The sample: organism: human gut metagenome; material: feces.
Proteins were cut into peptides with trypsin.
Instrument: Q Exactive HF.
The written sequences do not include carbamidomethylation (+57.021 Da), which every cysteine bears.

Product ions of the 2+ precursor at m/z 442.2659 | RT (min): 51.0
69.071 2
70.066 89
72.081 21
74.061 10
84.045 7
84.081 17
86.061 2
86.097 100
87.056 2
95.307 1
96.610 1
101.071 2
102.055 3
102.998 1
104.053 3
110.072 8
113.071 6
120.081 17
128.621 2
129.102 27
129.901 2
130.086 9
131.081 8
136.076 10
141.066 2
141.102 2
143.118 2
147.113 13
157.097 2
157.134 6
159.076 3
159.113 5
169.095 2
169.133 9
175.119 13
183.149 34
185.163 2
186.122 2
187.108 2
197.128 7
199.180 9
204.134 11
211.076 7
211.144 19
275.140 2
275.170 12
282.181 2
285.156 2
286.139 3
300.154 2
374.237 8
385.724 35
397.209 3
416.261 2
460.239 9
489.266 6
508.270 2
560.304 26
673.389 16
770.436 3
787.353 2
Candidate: IPLADVAGK
Probability correct: 99%
Modifications: none; Calculated monoisotopic mass: 882.5175 Da; Mass error: -0.2 ppm; Share of listed intensity explained: 72%; Bond coverage: 8 of 8; Precursor neutral mass: 882.517 Da
Annotated peaks: 70.066 (P immonium) | 72.081 (V immonium) | 84.081 (K-17 immonium) | 86.097 (L/I immonium) | 129.102 (y1-18) | 130.086 (y1-17) | 147.113 (y1) | 183.149 (a2) | 186.122 (y2-18) | 187.108 (y2-17) | 204.134 (y2) | 211.144 (b2) | 275.170 (y3) | 282.181 (PLA internal) | 286.139 (ADV internal) | 300.154 (LAD internal) | 374.237 (y4) | 385.724 (y8^2) | 397.209 (PLAD internal) | 489.266 (y5) | 560.304 (y6) | 673.389 (y7) | 770.436 (y8)